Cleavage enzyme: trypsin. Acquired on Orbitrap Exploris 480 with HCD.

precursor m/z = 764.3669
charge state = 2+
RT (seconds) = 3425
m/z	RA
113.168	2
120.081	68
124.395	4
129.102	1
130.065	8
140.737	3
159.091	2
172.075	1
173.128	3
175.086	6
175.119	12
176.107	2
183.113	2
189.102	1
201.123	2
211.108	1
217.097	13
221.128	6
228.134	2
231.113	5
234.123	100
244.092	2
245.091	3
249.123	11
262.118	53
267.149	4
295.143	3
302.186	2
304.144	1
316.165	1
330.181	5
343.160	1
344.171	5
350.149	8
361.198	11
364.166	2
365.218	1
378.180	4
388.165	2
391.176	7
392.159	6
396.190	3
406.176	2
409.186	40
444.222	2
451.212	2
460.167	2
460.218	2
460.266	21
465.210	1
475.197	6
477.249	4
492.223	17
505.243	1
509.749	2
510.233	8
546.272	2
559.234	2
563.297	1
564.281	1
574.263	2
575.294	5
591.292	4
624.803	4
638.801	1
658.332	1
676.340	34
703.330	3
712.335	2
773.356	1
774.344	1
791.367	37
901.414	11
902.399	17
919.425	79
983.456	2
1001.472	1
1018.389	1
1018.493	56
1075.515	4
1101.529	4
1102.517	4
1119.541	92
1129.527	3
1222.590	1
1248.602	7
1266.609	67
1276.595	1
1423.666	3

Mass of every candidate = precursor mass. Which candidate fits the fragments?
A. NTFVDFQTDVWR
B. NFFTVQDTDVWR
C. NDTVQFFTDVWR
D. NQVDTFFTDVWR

NFFTVQDTDVWR, candidate B. Compare the matched b and y ions: 5 for A, 16 for B, 5 for C and 5 for D.

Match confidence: 99%
Interpreted peaks: 120.08: imm. F | 159.09: imm. W | 173.13: int(TV-CO) | 175.12: y1 | 183.11: int(TV-H2O) | 201.12: int(TV) | 221.13: int(FT-CO) | 228.13: int(VQ) | 231.11: int(FT-H2O) | 234.12: a2 | 244.09: int(QD) | 245.09: b2-NH3 | 249.12: int(FT) | 262.12: b2 | 267.15: int(FF-CO) | 295.14: int(FF) | 343.16: int(VQD) | 344.17: y2-NH3 | 361.20: y2 | 391.18: b3-H2O | 392.16: b3-NH3 | 396.19: y6²⁺ | 409.19: b3 | 451.21: y7-H2O²⁺ | 460.17: int(QDTD) | 460.22: y7²⁺ | 460.27: y3 | 492.22: b4-H2O | 509.75: y8²⁺ | 510.23: b4 | 575.29: y4 | 591.29: b5-H2O | 624.80: y10-H2O²⁺ | 658.33: y5-H2O | 676.34: y5 | 773.36: y6-H2O | 774.34: y6-NH3 | 791.37: y6 | 901.41: y7-H2O | 902.40: y7-NH3 | 919.43: y7 | 1001.47: y8-NH3 | 1018.49: y8 | 1101.53: y9-H2O | 1102.52: y9-NH3 | 1119.54: y9 | 1248.60: y10-H2O | 1266.61: y10